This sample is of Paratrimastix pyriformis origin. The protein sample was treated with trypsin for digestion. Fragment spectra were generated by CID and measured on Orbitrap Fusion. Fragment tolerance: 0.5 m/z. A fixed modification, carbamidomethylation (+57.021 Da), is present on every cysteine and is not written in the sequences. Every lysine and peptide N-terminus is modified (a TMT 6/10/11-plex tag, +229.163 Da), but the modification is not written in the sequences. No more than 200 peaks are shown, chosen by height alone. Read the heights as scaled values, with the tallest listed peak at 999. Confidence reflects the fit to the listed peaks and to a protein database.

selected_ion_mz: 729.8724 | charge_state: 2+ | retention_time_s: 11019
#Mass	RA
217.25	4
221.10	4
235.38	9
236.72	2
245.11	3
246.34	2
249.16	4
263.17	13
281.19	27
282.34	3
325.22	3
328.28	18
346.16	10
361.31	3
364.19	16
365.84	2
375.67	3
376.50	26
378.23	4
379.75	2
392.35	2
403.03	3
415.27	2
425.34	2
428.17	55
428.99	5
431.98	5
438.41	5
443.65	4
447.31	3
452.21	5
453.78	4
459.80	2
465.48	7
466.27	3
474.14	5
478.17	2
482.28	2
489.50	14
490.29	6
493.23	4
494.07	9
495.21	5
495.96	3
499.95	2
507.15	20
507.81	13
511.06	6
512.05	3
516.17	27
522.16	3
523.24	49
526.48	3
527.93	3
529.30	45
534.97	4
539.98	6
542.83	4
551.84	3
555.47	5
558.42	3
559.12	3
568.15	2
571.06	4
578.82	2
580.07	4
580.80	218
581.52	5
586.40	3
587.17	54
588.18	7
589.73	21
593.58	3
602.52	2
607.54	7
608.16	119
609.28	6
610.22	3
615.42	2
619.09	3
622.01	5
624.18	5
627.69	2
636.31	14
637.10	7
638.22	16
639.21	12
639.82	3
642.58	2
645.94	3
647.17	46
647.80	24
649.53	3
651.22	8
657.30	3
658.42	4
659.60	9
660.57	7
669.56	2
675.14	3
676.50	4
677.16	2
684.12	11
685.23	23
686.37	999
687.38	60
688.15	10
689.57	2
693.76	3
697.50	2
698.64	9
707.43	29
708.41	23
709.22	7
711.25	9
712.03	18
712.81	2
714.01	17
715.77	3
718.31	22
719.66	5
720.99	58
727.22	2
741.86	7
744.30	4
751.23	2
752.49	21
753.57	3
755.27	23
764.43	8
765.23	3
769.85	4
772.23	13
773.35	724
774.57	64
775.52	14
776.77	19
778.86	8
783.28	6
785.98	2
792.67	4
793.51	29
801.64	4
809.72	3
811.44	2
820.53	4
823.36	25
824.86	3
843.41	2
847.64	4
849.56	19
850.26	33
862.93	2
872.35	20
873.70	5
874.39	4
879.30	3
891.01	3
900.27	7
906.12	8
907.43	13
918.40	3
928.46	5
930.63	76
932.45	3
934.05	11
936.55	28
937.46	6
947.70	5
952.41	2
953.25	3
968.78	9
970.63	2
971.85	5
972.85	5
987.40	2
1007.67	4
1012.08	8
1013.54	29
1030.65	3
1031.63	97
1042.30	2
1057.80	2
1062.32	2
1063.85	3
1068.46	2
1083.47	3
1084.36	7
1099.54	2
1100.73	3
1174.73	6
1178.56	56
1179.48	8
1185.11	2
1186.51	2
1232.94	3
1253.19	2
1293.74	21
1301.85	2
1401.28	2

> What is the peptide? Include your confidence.
1. EDIVPFTFDF | very high, 99%

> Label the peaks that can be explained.
281.19 (y2+), 428.17 (y3+), 428.99 (y3+ isotope), 529.30 (y4+), 587.17 (b3+), 588.18 (b3+ isotope), 686.37 (b4+), 687.38 (b4+ isotope), 720.99 (parent-H2O++), 755.27 (y6-H2O+), 773.35 (y6+), 872.35 (y7+), 930.63 (b6+), 1013.54 (b7-H2O+), 1031.63 (b7+), 1178.56 (b8+), 1179.48 (b8+ isotope), 1293.74 (b9+)

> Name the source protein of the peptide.
Uncharacterized protein (PAPYR_3497, A0ABQ8UMQ0), residues 617 to 626.

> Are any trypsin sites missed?
Zero missed sites.

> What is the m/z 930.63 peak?
Ion: b6+. m/z: 930.63. Corresponds to the first 6 residues (EDIVPF), charge 1+.